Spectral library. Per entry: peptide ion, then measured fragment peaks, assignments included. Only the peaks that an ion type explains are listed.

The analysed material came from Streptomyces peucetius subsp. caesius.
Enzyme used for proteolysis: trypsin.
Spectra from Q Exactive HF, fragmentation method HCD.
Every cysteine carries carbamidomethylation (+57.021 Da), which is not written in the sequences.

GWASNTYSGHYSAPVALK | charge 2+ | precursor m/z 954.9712
136.076 [0.07] immonium Y, 147.113 [0.55] y(1), 159.077 [0.07] int AS, 159.092 [0.24] immonium W, 169.134 [0.17] int PV-CO
197.129 [0.20] int PV, 216.116 [0.33] a(2), 242.188 [0.09] y(2)-H2O, 244.109 [1.00] b(2), 260.197 [0.48] y(2)
268.166 [0.41] int APV, 282.121 [0.07] int SGH, 285.121 [0.08] int SNT-H2O, 303.130 [0.09] int SNT, 315.145 [0.25] b(3)
331.234 [0.50] y(3), 374.168 [0.07] int ASNT, 381.250 [0.19] int PVAL, 402.180 [0.10] b(4), 445.186 [0.07] int YSGH
527.356 [0.86] y(5), 598.392 [0.22] y(6), 600.245 [0.08] b(6)-NH3, 685.426 [0.35] y(7), 797.900 [0.14] y(15) 2+
833.423 [0.10] y(16) 2+, 848.490 [0.33] y(8), 985.545 [0.21] y(9), 1042.572 [0.33] y(10), 1061.447 [0.14] b(10)
1129.601 [0.49] y(11), 1292.667 [0.37] y(12), 1311.540 [0.09] b(12), 1364.570 [0.14] b(13)-H2O, 1382.573 [0.28] b(13)
1393.718 [0.19] y(13), 1507.755 [0.10] y(14), 1578.698 [0.09] b(15), 1594.800 [0.15] y(15), 1649.738 [0.08] b(16)
1650.734 [0.09] b(16) isotope
Est. probability: 0.99

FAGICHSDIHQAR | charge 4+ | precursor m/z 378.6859
110.072 [0.30] immonium H, 120.081 [1.00] immonium F, 133.044 [0.05] immonium C(cam), 143.118 [0.27] int GI-CO, 171.113 [0.05] int GI
175.119 [0.27] y(1), 191.118 [0.08] a(2), 201.123 [0.08] int DI-CO, 229.119 [0.12] int DI, 251.152 [0.05] int IH
256.140 [0.10] y(4) 2+, 298.098 [0.07] int CH, 312.683 [0.07] y(5) 2+, 374.215 [0.14] y(3), 482.245 [0.08] y(8) 2+
511.274 [0.10] y(4), 624.356 [0.06] y(5), 826.427 [0.09] y(7)
Est. probability: 0.99

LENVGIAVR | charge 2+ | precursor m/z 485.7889
72.081 [0.28] immonium V, 84.045 [0.07] immonium E-H2O, 86.097 [1.00] immonium L/I, 87.056 [0.06] immonium N, 102.055 [0.08] immonium E
112.087 [0.05] immonium R-NH3, 158.093 [0.06] y(1)-NH3, 175.119 [0.30] y(1), 215.139 [0.39] a(2), 242.150 [0.05] int GIA
243.134 [0.23] b(2), 328.200 [0.04] y(3)-NH3, 345.226 [0.09] y(3), 357.177 [0.12] b(3), 458.310 [0.05] y(4)
515.331 [0.48] y(5), 614.402 [0.12] y(6), 711.421 [0.04] y(7)-NH3, 728.443 [0.32] y(7), 857.488 [0.05] y(8)
Est. probability: 0.99

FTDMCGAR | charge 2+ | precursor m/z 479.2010
74.060 [0.04] immonium T, 104.053 [0.05] immonium M, 112.087 [0.03] immonium R-NH3, 120.081 [1.00] immonium F, 133.043 [0.03] immonium C(cam)
157.108 [0.02] y(1)-H2O, 158.092 [0.06] y(1)-NH3, 175.119 [0.16] y(1), 189.087 [0.03] int TD-CO, 199.071 [0.02] int TD-H2O
217.081 [0.05] int TD, 221.129 [0.29] a(2), 231.112 [0.05] b(2)-H2O, 246.155 [0.02] y(2), 249.123 [0.07] b(2)
303.176 [0.06] y(3), 346.138 [0.04] b(3)-H2O, 364.149 [0.05] b(3), 446.181 [0.04] y(4)-NH3, 463.210 [0.15] y(4)
594.250 [0.21] y(5), 709.275 [0.29] y(6), 810.329 [0.10] y(7)
Est. probability: 0.99